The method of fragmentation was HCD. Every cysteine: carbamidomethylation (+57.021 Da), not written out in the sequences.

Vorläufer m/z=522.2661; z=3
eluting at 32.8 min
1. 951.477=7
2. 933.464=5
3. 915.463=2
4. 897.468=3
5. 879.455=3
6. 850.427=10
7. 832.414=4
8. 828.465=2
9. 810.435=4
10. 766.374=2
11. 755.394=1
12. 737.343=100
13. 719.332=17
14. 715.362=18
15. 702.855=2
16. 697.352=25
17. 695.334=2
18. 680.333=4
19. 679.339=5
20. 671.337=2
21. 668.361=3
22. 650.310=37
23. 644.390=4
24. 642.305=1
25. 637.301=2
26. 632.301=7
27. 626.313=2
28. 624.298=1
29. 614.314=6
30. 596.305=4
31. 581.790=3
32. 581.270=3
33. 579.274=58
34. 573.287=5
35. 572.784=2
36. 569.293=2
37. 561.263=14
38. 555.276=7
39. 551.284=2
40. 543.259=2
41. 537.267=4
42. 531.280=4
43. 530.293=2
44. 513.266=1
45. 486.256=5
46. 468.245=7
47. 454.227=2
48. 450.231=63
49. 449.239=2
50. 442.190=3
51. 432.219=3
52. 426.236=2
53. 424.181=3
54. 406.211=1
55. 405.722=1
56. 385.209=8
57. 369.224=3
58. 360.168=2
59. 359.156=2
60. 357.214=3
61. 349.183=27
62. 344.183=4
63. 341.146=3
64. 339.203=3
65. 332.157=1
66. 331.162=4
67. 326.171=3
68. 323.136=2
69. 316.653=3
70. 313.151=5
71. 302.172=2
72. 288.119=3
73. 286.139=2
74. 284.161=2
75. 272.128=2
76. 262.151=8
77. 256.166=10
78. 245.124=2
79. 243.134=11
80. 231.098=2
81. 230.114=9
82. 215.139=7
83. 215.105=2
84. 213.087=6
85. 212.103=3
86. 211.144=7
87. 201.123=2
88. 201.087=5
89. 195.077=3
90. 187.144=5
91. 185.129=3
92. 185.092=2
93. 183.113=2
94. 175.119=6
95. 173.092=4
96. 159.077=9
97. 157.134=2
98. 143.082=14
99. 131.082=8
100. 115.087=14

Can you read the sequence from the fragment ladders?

Charge 3+ and m/z 522.2661 put the neutral mass of the precursor at 1563.776 Da.

y ladder as read from the C-terminus, with water plus a proton (19.018) as the base:
y1 175.119: +156.101 = R
y2 262.151: +87.032 = S
y3 349.183: +87.032 = S
y4 450.231: +101.048 = T
y5 579.274: +129.043 = E
y6 650.310: +71.036 = A
y7 737.343: +87.033 = S
y8 850.427: +113.084 = L/I
y9 951.477: +101.050 = T
The gap from the last y ion to the whole peptide (MH+) is 613.31, which corresponds to a gap that this step does not resolve

b ladder, read from the N-terminal end, beginning with a proton (1.007):
b2 143.082: +142.075 = perhaps A + A
b3 256.166: +113.084 = L/I
b4 385.209: +129.043 = E
b5 486.256: +101.047 = T
b6 614.314: +128.058 = Q
b7 715.362: +101.048 = T

Reading, N- to C-terminus: [142.075 Da]LETQTLSAETSSR (unresolved stretches are given as masses). L stands for leucine or isoleucine, which have the same mass.

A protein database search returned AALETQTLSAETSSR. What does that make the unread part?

AA weighs 142.074, for the gap of 142.075.
Its calculated mass is 1563.774 Da, and the precursor gives 1563.776.

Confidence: near certain, 99%
Matched peaks: 115.087 [a2] | 131.082 [SA-28 internal] | 143.082 [b2] | 157.134 [AL-28 internal] | 159.077 [SA internal] | 173.092 [AE-28 internal] | 175.119 [y1] | 183.113 [LS-18 internal] | 185.129 [AL internal] | 187.144 [TL-28 internal] | 201.087 [AE internal] | 201.123 [LS internal] | 212.103 [TQ-18 internal] | 213.087 [ET-18 internal] | 215.139 [TL internal] | 230.114 [TQ internal] | 231.098 [ET internal] | 243.134 [LE internal] | 245.124 [y2-17] | 256.166 [b3] | 262.151 [y2] | 284.161 [TLS-18 internal] | 288.119 [SAE internal] | 302.172 [TLS internal] | 313.151 [TQT-18 internal] | 316.653 [y6-18^2+] | 326.171 [LET-18 internal] | 331.162 [TQT internal] | 332.157 [y3-17] | 341.146 [ETQ-18 internal] | 344.183 [LET internal] | 349.183 [y3] | 357.214 [a4] | 359.156 [ETQ internal] | 360.168 [y7-18^2+] | 385.209 [b4] | 432.219 [y4-18] | 450.231 [y4] | 468.245 [b5-18] | 486.256 [b5] | 561.263 [y5-18] | 579.274 [y5] | 581.790 [y11-18^2+] | 596.305 [b6-18] | 614.314 [b6] | 632.301 [y6-18] | 650.310 [y6] | 697.352 [b7-18] | 702.855 [y13-18^2+] | 715.362 [b7] | 719.332 [y7-18] | 737.343 [y7] | 810.435 [b8-18] | 832.414 [y8-18] | 850.427 [y8] | 897.468 [b9-18] | 933.464 [y9-18] | 951.477 [y9]